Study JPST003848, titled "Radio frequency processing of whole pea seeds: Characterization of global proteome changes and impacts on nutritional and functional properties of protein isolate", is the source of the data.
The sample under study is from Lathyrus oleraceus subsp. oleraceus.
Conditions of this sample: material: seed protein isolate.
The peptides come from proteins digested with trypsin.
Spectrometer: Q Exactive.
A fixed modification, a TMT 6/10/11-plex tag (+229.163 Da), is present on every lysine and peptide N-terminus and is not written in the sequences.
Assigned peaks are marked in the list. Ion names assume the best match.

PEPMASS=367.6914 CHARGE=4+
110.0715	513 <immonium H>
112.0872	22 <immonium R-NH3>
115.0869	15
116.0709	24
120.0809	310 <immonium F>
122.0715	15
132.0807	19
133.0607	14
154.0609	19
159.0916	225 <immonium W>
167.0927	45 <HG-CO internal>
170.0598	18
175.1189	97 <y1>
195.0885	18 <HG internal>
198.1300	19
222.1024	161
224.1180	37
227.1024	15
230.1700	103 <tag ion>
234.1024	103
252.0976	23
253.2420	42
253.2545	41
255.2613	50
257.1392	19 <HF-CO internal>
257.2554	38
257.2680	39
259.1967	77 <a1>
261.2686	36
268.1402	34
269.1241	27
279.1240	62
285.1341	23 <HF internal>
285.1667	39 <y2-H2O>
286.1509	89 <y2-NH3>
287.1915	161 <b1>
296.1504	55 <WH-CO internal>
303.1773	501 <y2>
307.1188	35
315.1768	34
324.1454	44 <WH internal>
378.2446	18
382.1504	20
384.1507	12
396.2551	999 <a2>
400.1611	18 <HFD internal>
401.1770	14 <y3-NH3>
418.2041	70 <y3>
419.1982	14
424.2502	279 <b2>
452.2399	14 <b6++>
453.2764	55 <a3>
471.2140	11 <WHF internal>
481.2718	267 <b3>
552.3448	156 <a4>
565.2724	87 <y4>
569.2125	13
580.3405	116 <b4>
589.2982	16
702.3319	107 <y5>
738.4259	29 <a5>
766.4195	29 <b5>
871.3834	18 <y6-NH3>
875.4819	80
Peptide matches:
1. GHGVWHFDQR | almost certain, 99%
PTMs: only the fixed ones | Precursor mass error: -0.4 ppm | Intensity explained: 81% | Cleavages seen: 9 of 9 | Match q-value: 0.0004 | Protein match: Ferritin-1, chloroplastic (P19975) | Location: 236-245 | Precursor neutral mass: 1466.736 Da | Order not fixed by the main ion series: none